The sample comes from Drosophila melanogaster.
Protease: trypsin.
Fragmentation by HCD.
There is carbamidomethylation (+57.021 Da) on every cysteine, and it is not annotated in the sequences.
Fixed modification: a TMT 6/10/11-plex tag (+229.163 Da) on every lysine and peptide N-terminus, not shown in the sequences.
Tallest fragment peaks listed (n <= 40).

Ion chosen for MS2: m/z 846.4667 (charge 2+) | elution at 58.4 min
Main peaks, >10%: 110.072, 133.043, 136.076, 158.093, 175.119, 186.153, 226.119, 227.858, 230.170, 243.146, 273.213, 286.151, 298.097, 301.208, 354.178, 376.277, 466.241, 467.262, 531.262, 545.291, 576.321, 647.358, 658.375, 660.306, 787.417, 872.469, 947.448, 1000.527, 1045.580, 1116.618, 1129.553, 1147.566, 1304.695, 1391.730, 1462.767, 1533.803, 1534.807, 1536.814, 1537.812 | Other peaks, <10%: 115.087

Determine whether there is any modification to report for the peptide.
No modifications to list.

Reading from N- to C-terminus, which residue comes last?
R (arginine).

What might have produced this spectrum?
ASSTAPQQLLYQR
Confidence in the match: near certain
Lower-ranked matches: n/a

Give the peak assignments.
ion	m/z
Y immonium	136.08
y1-NH3	158.09
y1	175.12
intact tag	230.17
a1	273.21
y2-NH3	286.15
b1	301.21
internal PQQ	354.18
y3	466.24
internal PQQL	467.26
b4	576.32
b5	647.36
b7	872.47
b8	1000.53
y8	1045.58
y9	1116.62
y11	1304.70
y12	1391.73

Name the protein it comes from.
Histone-lysine N-methyltransferase trr (trr, Q8IRW8), residues 73 to 85.

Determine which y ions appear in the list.
y1, y3, y8, y9, y11 and y12.